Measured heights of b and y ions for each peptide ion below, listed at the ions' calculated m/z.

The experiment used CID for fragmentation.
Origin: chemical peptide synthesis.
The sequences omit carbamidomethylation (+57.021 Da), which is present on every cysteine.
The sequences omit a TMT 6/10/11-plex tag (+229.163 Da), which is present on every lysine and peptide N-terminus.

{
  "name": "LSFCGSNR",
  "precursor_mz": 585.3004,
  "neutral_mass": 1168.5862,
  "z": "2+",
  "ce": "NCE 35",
  "ions": [[175.119,80,"y1"],[289.162,30,"y2"],[343.254,320,"b1"],[370.661,10,"y6(2+)"],[376.194,110,"y3"],[414.177,20,"y7(2+)"],[430.286,250,"b2"],[433.215,230,"y4"],[577.355,440,"b3"],[593.246,120,"y5"],[737.385,370,"b4"],[740.314,210,"y6"],[794.407,260,"b5"],[827.346,999,"y7"],[881.439,260,"b6"],[995.482,390,"b7"]]
}

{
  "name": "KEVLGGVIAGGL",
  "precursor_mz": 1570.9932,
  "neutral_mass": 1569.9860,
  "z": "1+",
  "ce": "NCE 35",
  "ions": [[587.428,140,"b1"],[716.471,320,"b2"],[815.539,320,"b3"],[928.623,490,"b4"],[984.572,10,"y11"],[985.645,240,"b5"],[1042.666,420,"b6"],[1141.734,949,"b7"],[1254.819,999,"b8"],[1325.856,899,"b9"],[1382.877,330,"b10"],[1439.899,340,"b11"]]
}

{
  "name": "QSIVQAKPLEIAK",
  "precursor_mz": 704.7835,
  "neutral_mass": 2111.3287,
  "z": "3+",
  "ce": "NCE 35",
  "ions": [[358.229,100,"b1"],[376.276,90,"y1"],[445.261,70,"b2"],[447.313,130,"y2"],[558.345,120,"b3"],[560.397,170,"y3"],[607.387,999,"b7(2+)"],[628.921,150,"y7(2+)"],[655.913,70,"b8(2+)"],[657.413,130,"b4"],[664.439,110,"y8(2+)"],[689.440,140,"y4"],[712.456,30,"b9(2+)"],[728.469,100,"y9(2+)"],[776.977,350,"b10(2+)"],[778.003,250,"y10(2+)"],[785.472,90,"b5"],[802.524,40,"y5"],[833.519,160,"b11(2+)"],[834.545,70,"y11(2+)"],[856.509,110,"b6"],[869.037,110,"b12(2+)"],[878.061,310,"y12(2+)"],[899.576,749,"y6"],[1213.767,40,"b7"],[1256.834,10,"y7"]]
}

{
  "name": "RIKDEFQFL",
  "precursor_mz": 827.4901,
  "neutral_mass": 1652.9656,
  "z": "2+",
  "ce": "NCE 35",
  "ions": [[386.271,30,"b1"],[407.229,10,"y3"],[486.324,999,"b4(2+)"],[550.845,80,"b5(2+)"],[624.379,100,"b6(2+)"],[683.340,30,"y5"],[688.409,549,"b7(2+)"],[761.943,529,"b8(2+)"],[798.367,10,"y6"],[856.613,20,"b3"],[971.640,200,"b4"],[1100.683,20,"b5"],[1155.625,20,"y7"],[1247.751,30,"b6"],[1268.709,50,"y8"],[1375.810,30,"b7"]]
}

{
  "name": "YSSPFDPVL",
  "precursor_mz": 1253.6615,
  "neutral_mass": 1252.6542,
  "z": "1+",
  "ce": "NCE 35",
  "ions": [[393.234,10,"b1"],[480.266,20,"b2"],[567.298,50,"b3"],[687.371,10,"y6"],[811.419,30,"b5"],[926.446,999,"b6"],[1122.567,80,"b8"]]
}

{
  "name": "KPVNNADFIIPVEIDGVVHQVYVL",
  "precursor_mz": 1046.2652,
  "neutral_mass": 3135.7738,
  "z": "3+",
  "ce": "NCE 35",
  "ions": [[506.321,20,"b5(2+)"],[541.840,20,"b6(2+)"],[587.428,80,"b1"],[599.353,350,"b7(2+)"],[672.887,380,"b8(2+)"],[729.429,529,"b9(2+)"],[735.404,40,"y13(2+)"],[758.420,40,"y6"],[783.549,30,"b3"],[785.971,999,"b10(2+)"],[834.498,20,"b11(2+)"],[840.472,30,"y15(2+)"],[857.488,30,"y7"],[884.032,40,"b12(2+)"],[897.592,20,"b4"],[948.553,50,"b13(2+)"],[956.556,30,"y8"],[1005.095,60,"b14(2+)"],[1011.635,30,"b5"],[1013.578,100,"y9"],[1028.062,20,"y18(2+)"],[1062.609,70,"b15(2+)"],[1063.580,20,"y19(2+)"],[1082.672,10,"b6"],[1091.120,20,"b16(2+)"],[1128.605,60,"y10"],[1140.654,90,"b17(2+)"],[1190.188,40,"b18(2+)"],[1197.699,30,"b7"],[1241.689,30,"y11"],[1258.718,40,"b19(2+)"],[1275.684,10,"y23(2+)"],[1322.747,20,"b20(2+)"],[1344.768,30,"b8"],[1370.731,20,"y12"],[1372.281,160,"b21(2+)"],[1453.813,80,"b22(2+)"],[1457.852,50,"b9"],[1469.800,10,"y13"],[1566.853,310,"y14"],[1570.936,130,"b10"],[1679.937,30,"y15"]]
}

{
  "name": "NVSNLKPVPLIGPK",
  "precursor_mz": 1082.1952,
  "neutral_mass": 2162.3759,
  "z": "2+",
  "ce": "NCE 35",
  "ions": [[344.213,40,"b1"],[376.276,140,"y1"],[443.282,70,"b2"],[473.328,300,"y2"],[530.350,719,"y3"],[643.434,270,"y4"],[644.357,220,"b4"],[655.913,120,"b8(2+)"],[703.979,100,"y9(2+)"],[756.518,30,"y5"],[757.441,190,"b5"],[760.521,170,"y10(2+)"],[817.524,140,"b11(2+)"],[846.035,50,"b12(2+)"],[853.571,929,"y6"],[861.058,120,"y12(2+)"],[894.561,20,"b13(2+)"],[910.592,80,"y13(2+)"],[952.639,40,"y7"],[1049.692,999,"y8"],[1114.698,939,"b6"],[1211.751,70,"b7"],[1310.820,639,"b8"],[1406.950,160,"y9"],[1407.872,100,"b9"],[1520.034,70,"y10"],[1520.956,250,"b10"],[1634.077,480,"y11"],[1691.062,150,"b12"],[1721.109,60,"y12"],[1788.115,10,"b13"],[1820.177,20,"y13"]]
}

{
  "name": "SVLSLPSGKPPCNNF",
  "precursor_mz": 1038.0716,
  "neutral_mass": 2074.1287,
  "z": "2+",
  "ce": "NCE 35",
  "ions": [[317.202,60,"b1"],[416.271,150,"b2"],[529.355,280,"b3"],[553.287,20,"y7(2+)"],[554.203,20,"y4"],[581.797,20,"y8(2+)"],[616.387,480,"b4"],[625.313,10,"y9(2+)"],[651.255,70,"y5"],[664.421,110,"b9(2+)"],[673.840,50,"y10(2+)"],[712.948,180,"b10(2+)"],[729.471,559,"b5"],[730.382,220,"y11(2+)"],[748.308,999,"y6"],[761.474,40,"b11(2+)"],[773.898,10,"y12(2+)"],[826.524,70,"b6"],[830.440,60,"y13(2+)"],[841.489,110,"b12(2+)"],[879.974,50,"y14(2+)"],[898.511,170,"b13(2+)"],[913.556,110,"b7"],[955.532,390,"b14(2+)"],[970.577,100,"b8"],[1105.566,50,"y7"],[1162.588,120,"y8"],[1249.620,80,"y9"],[1327.835,759,"b9"],[1346.672,999,"y10"],[1424.888,20,"b10"],[1459.756,100,"y11"],[1521.940,10,"b11"],[1546.789,110,"y12"],[1659.873,70,"y13"],[1758.941,20,"y14"]]
}

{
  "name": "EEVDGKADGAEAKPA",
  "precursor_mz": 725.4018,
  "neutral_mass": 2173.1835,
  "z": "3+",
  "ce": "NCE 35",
  "ions": [[359.213,30,"b1"],[488.255,60,"b2"],[544.366,30,"y3"],[558.819,40,"b6(2+)"],[587.324,90,"b3"],[594.337,50,"b7(2+)"],[615.403,90,"y4"],[651.851,999,"b8(2+)"],[680.361,30,"b9(2+)"],[702.351,420,"b4"],[708.417,30,"y10(2+)"],[715.880,50,"b10(2+)"],[736.927,260,"y11(2+)"],[744.445,30,"y5"],[759.372,10,"b5"],[780.401,120,"b11(2+)"],[794.441,40,"y12(2+)"],[815.482,60,"y6"],[843.975,40,"y13(2+)"],[872.504,320,"y7"],[908.496,60,"y14(2+)"],[987.531,20,"y8"],[994.549,20,"b13(2+)"],[1058.568,20,"y9"],[1302.694,20,"b8"]]
}

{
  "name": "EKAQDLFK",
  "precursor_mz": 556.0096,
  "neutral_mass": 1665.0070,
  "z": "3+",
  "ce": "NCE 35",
  "ions": [[359.213,70,"b1"],[376.276,70,"y1"],[394.258,50,"b3(2+)"],[458.287,70,"b4(2+)"],[515.800,999,"b5(2+)"],[523.344,100,"y2"],[572.342,100,"b6(2+)"],[636.428,300,"y3"],[645.877,60,"b7(2+)"],[654.408,80,"y7(2+)"],[751.455,40,"y4"],[879.514,10,"y5"],[950.551,10,"y6"]]
}

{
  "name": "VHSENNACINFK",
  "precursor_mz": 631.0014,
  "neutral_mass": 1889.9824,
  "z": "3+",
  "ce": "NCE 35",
  "ions": [[277.168,10,"b3(2+)"],[319.197,10,"y3(2+)"],[329.239,20,"b1"],[375.739,50,"y4(2+)"],[376.276,470,"y1"],[398.711,40,"b5(2+)"],[455.733,370,"b6(2+)"],[466.298,40,"b2"],[491.273,999,"y6(2+)"],[523.344,400,"y2"],[548.295,40,"y7(2+)"],[553.330,30,"b3"],[571.267,989,"b8(2+)"],[605.316,40,"y8(2+)"],[637.387,589,"y3"],[682.372,50,"b4"],[684.830,599,"b10(2+)"],[750.471,460,"y4"],[758.364,290,"b11(2+)"],[781.883,10,"y11(2+)"],[796.415,40,"b5"],[910.502,310,"y5"],[981.539,180,"y6"],[1095.582,10,"y7"],[1141.526,30,"b8"],[1254.610,10,"b9"]]
}